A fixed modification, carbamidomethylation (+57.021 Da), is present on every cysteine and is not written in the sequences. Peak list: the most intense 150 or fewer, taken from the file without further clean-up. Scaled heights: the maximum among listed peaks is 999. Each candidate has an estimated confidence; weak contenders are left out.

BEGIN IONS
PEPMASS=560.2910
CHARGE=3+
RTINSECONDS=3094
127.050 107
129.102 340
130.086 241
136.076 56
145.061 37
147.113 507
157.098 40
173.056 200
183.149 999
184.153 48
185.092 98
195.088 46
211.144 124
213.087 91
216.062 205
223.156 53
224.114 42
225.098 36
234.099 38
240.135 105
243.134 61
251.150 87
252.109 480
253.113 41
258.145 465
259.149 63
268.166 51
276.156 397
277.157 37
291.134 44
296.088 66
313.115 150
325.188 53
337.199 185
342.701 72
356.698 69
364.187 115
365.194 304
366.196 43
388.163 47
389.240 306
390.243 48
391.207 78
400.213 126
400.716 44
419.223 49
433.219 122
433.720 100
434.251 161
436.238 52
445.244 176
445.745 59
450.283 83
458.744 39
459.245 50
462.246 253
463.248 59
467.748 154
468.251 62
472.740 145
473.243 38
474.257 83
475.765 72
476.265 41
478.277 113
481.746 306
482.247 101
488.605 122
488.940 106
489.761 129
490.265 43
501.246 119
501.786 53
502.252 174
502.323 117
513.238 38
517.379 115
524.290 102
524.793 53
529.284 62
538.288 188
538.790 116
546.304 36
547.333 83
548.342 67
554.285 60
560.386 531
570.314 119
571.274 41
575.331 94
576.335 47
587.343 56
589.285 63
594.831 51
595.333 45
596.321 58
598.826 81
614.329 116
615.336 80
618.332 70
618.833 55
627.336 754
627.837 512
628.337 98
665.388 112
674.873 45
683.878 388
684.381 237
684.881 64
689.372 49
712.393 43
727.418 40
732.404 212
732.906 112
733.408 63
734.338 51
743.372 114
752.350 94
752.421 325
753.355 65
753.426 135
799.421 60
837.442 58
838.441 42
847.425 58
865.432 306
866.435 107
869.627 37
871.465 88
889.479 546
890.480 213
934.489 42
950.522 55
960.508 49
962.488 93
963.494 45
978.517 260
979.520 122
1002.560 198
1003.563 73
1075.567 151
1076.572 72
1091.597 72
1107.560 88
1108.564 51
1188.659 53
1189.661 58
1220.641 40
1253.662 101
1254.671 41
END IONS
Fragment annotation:
* 147.113 = y1
* 276.156 = y2
* 389.240 = y3
* 502.323 = y4
* 665.388 = y5
* 752.421 = y6
* 889.479 = y7
* 445.244 = y7²⁺
* 1002.560 = y8
* 501.786 = y8²⁺
* 570.314 = y9²⁺
* 598.826 = y10²⁺
* 1253.662 = y11
* 627.336 = y11²⁺
* 683.878 = y12²⁺
* 732.404 = y13²⁺
* 488.605 = y13³⁺
* 216.062 = b2
* 313.115 = b3
* 129.102 = y1-H2O
* 130.086 = y1-NH3
* 258.145 = y2-H2O
* 871.465 = y7-H2O
* 436.238 = y7-H2O²⁺
* 618.332 = y11-H2O²⁺
* 674.873 = y12-H2O²⁺
* 554.285 = precursor-H2O³⁺
* 252.109 = int GGH
* 268.166 = int PIG
* 325.188 = int PIGG
* 364.187 = int SYL
* 365.194 = int IGGH
* 388.163 = int HSY
* 462.246 = int PIGGH
* 501.246 = int IHSY
* 575.331 = int PIGGHI
* 136.076 = Y immonium
* 253.113 = int GGH+i
* 259.149 = y2-H2O+i
* 277.157 = y2+i
* 366.196 = int IGGH+i
* 390.243 = y3+i
* 445.745 = y7²⁺+i
* 463.248 = int PIGGH+i
* 488.940 = y13³⁺+i
* 576.335 = int PIGGHI+i
* 618.833 = y11-H2O²⁺+i
* 627.837 = y11²⁺+i
* 628.337 = y11²⁺+2i
* 684.381 = y12²⁺+i
* 684.881 = y12²⁺+2i
* 732.906 = y13²⁺+i
* 733.408 = y13²⁺+2i
* 753.426 = y6+i
* 890.480 = y7+i
* 1003.563 = y8+i
* 1254.671 = y11+i
Peptide call: [+43.0058]-GDPIGGHIHSYLLEK (secure)
Theoretical neutral mass: 1677.8475 Da
Observed mass: 1677.851 Da

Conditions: Sample origin: Homo sapiens. Digestion enzyme: trypsin. Note that fragmentation was by HCD.